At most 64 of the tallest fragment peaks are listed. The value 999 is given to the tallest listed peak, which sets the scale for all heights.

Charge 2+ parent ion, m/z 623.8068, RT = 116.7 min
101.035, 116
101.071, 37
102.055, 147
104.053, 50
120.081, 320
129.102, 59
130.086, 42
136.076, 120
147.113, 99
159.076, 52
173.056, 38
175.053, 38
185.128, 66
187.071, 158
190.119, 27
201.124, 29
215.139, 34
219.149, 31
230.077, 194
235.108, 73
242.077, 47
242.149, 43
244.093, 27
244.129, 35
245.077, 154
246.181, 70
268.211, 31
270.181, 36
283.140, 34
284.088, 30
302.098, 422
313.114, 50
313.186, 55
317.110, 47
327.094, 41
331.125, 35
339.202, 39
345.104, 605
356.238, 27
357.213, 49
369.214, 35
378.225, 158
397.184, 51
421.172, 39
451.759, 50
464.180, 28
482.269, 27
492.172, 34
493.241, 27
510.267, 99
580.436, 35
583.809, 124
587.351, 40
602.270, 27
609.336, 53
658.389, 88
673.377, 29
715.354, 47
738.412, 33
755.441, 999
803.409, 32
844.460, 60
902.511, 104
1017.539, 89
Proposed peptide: [+43.0058]-GEDFPANNIVK (prob. 0.99)
Molecular formula: C54H83N15O19; Mass error: +0.1 ppm; Share of listed intensity explained: 63%; Organism: Homo sapiens; Measured neutral mass: 1245.599 Da
Fragment assignments: 101.035 (b1); 102.055 (Imm-E); 120.081 (Imm-F); 129.102 (y1-18); 130.086 (y1-17); 147.113 (y1); 230.077 (b2); 245.077 (int ED); 246.181 (y2); 283.140 (int PAN); 317.110 (a3); 327.094 (b3-18); 345.104 (b3); 378.225 (y7^2+); 397.184 (int PANN); 451.759 (y8^2+); 464.180 (a4); 492.172 (b4); 510.267 (int PANNI); 587.351 (y5); 609.336 (int PANNIV); 658.389 (y6); 738.412 (y7-17); 755.441 (y7); 902.511 (y8); 1017.539 (y9)

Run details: In terms of species, the sample is from Homo sapiens. Conditions of this sample: material: cells; strain: 143B.TK- and its rho0 derivative (mixed); method: SILAC labelling, Q Exactive; silac mix: rho0 cells versus parental 143B.TK- cells. The proteins had been digested by trypsin. Fragmented using HCD.